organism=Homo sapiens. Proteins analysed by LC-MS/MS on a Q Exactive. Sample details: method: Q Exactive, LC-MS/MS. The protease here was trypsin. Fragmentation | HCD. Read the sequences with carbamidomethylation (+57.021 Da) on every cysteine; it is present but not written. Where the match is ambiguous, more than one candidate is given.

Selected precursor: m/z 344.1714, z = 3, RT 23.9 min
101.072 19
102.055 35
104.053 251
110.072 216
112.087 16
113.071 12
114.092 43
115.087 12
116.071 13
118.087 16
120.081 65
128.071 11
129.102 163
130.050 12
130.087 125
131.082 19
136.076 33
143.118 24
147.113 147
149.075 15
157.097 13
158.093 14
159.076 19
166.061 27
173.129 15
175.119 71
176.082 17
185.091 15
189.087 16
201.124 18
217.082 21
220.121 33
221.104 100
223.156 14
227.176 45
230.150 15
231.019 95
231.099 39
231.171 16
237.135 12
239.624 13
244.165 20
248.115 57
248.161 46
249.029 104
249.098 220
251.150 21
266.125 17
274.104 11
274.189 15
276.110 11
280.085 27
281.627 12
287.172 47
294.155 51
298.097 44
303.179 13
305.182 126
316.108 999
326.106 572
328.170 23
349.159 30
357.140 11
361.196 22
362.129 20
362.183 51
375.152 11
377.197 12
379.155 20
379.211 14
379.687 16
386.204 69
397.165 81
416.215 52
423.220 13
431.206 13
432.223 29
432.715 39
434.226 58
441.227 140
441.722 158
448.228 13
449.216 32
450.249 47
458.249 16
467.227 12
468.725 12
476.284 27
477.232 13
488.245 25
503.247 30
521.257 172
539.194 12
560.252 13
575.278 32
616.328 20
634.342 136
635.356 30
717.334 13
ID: MQHLSEGTK, 99%
Formula: C42H71N13O15S | Calculated mass: 1029.4913 Da | Precursor mass error: +1.0 ppm | Intensity explained: 38% | Protein match: Acyl-CoA-binding domain-containing protein 5 (ACBD5, Q5T8D3) | Order taken from the database: M1-Q2
Fragment assignments: 101.072 (Q immonium); 102.055 (E immonium); 104.053 (M immonium); 110.072 (H immonium); 116.071 (y2-NH3^2); 129.102 (y1-H2O); 130.087 (y1-NH3); 147.113 (y1); 230.150 (y2-H2O); 248.161 (y2); 274.104 (int. SEG); 287.172 (y3-H2O); 305.182 (y3); 375.152 (int. SEGT); 377.197 (y7-H2O^2); 379.155 (b3-H2O); 379.211 (int. QHL); 386.204 (y7^2); 397.165 (b3); 416.215 (y4-H2O); 434.226 (y4); 441.227 (y8-H2O^2); 441.722 (y8-NH3^2); 467.227 (int. HLSE); 503.247 (y5-H2O); 521.257 (y5); 616.328 (y6-H2O); 634.342 (y6)